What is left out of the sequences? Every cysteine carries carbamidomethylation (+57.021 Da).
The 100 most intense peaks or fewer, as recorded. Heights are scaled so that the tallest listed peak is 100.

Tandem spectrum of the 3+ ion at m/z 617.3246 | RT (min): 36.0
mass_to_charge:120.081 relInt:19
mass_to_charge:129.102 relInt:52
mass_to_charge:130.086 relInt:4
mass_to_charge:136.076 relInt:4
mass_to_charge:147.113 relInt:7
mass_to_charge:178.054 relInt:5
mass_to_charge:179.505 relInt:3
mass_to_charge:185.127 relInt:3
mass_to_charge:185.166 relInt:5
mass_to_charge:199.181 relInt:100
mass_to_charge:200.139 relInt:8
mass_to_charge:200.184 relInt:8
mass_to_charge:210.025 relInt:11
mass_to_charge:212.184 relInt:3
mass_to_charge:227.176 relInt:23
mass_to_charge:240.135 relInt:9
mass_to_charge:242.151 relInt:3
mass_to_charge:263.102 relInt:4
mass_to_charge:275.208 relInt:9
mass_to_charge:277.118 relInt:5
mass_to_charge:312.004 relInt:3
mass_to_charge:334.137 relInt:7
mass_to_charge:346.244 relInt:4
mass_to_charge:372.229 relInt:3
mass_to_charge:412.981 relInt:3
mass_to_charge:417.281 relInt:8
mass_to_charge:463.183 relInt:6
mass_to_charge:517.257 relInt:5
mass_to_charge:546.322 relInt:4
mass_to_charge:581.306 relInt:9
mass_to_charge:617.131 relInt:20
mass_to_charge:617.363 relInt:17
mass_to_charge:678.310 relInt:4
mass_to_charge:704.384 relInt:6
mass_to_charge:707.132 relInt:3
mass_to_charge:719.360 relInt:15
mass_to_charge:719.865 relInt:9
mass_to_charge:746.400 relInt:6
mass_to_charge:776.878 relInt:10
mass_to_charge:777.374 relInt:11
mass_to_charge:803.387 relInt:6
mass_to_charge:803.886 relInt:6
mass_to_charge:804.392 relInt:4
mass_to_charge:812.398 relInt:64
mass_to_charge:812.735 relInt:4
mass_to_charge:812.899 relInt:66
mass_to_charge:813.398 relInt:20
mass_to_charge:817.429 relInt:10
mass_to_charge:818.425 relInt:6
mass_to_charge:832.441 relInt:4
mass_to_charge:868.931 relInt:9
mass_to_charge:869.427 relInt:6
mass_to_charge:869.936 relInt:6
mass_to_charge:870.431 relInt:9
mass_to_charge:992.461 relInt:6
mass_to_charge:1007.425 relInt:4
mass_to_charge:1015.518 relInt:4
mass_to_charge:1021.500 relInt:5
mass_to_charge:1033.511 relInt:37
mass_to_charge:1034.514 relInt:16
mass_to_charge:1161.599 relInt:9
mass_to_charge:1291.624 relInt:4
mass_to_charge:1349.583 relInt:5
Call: LIADFEKSEAEAEAAKK (0.99)
Formula: C81H132N20O29; Error: +2.7 ppm; Bond coverage: 12 of 16; Neutral mass: 1848.952 Da; Residues the ladder does not order: F5-E6, K7-E9, E11-A12
Interpreted peaks: 120.081 is imm F; 129.102 is y1-H2O+; 130.086 is y1-NH3+; 147.113 is y1+; 185.127 is int(IA); 199.181 is a2+; 200.139 is int(AK); 200.184 is a2+ iso1; 227.176 is b2+; 263.102 is int(DF); 275.208 is y2+; 277.118 is int(FE); 334.137 is int(ADF); 346.244 is y3+; 417.281 is y4+; 463.183 is int(ADFE); 517.257 is b9++; 546.322 is y5+; 581.306 is y11++; 719.360 is y13++; 719.865 is y13++ iso1; 746.400 is y7+; 776.878 is y14++; 777.374 is y14++ iso1; 803.387 is y15-H2O++; 803.886 is y15-H2O++ iso1; 804.392 is y15-H2O++ iso2; 812.398 is y15++; 812.899 is y15++ iso1; 813.398 is y15++ iso2; 817.429 is y8+; 818.425 is y8+ iso1; 868.931 is y16++; 869.427 is y16++ iso1; 1015.518 is b9-H2O+; 1033.511 is b9+; 1034.514 is b9+ iso1; 1161.599 is y11+

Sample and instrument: The proteins were cleaved with trypsin. Spectra from Q Exactive, fragmentation method HCD.